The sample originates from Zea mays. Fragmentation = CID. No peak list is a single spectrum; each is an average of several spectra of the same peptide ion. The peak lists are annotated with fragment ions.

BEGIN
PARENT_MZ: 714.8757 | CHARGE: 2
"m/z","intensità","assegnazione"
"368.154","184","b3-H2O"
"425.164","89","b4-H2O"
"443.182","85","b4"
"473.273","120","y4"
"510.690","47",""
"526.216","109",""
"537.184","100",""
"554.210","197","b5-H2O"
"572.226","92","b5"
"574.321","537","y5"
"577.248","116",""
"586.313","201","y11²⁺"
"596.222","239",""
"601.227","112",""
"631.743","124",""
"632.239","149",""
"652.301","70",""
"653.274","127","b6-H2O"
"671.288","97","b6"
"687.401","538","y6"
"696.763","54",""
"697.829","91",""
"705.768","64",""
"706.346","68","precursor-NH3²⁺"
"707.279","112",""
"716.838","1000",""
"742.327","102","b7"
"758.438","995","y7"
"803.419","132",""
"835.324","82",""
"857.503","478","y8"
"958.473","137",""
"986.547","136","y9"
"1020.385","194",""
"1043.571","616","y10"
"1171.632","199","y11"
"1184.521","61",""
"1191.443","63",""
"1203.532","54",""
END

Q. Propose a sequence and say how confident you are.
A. EQQGEVAITANLR (0.99)

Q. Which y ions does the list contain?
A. y4, y5, y6, y7, y8, y9, y10 and y11.

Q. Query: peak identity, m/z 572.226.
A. Peak m/z 572.226 -> b5: the first 5 residues (EQQGE), charge 1+.